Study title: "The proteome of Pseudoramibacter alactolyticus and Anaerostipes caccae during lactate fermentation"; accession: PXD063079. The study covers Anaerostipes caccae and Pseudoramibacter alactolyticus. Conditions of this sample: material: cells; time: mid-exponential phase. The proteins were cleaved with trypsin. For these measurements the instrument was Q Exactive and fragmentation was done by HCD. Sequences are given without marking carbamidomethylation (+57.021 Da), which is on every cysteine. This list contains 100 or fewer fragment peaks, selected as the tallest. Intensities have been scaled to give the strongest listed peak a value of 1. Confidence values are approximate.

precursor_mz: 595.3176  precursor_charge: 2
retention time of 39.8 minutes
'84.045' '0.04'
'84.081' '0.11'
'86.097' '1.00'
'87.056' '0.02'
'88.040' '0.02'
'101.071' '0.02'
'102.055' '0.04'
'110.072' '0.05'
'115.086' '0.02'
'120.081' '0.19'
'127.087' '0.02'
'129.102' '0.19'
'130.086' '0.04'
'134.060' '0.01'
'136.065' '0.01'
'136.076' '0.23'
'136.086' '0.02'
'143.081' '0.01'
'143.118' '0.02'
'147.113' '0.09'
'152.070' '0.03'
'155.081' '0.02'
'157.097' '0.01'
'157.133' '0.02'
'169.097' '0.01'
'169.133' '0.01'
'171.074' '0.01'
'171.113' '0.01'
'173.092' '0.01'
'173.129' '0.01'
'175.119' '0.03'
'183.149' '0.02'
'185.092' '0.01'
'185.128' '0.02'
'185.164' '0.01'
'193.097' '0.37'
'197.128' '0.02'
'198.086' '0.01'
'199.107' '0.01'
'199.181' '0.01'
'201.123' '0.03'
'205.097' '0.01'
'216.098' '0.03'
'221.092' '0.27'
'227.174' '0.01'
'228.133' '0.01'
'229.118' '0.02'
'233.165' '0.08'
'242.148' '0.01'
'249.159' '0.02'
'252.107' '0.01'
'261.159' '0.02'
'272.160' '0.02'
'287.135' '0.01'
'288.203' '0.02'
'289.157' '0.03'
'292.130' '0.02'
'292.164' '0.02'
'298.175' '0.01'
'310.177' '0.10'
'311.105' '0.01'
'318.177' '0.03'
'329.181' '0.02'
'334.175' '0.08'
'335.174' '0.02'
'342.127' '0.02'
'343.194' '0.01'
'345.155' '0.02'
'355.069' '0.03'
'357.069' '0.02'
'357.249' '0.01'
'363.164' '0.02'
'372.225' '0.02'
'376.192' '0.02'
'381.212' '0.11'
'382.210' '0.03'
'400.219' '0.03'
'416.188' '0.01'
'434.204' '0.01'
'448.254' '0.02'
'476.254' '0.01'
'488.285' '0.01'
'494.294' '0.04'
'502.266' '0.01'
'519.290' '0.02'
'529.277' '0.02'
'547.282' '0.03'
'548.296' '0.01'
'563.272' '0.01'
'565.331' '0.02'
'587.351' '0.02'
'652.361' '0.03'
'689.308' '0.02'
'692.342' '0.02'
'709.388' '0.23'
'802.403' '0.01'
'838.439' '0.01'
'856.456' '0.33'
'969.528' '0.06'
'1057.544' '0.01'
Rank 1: GYIFGSALAYK
Estimated confidence: 99%
Could also be: none
Chemical formula: C58H84N12O15; Theoretical neutral mass: 1188.6179 Da; Backbone bonds with an ion: 9 of 10; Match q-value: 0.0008; Measured neutral mass: 1188.621 Da; Order taken from the database: G1-Y2
Fragment ions: 84.081 immonium K-NH3, 86.097 immonium L/I, 120.081 immonium F, 129.102 y1-H2O, 130.086 y1-NH3, 136.076 immonium Y, 147.113 y1, 157.133 int AL-CO, 185.128 int AL, 193.097 a2, 198.086 int GSA-H2O, 205.097 int FG, 216.098 int GSA, 221.092 b2, 233.165 int IF-CO, 261.159 int IF, 272.160 int SAL, 292.130 int FGS, 292.164 y2-H2O, 310.177 y2, 318.177 y6-NH3 2+, 329.181 int GSAL, 334.175 b3, 343.194 int SALA, 363.164 int FGSA, 381.212 y3, 494.294 y4, 565.331 y5, 652.361 y6, 709.388 y7, 838.439 y8-H2O, 856.456 y8, 969.528 y9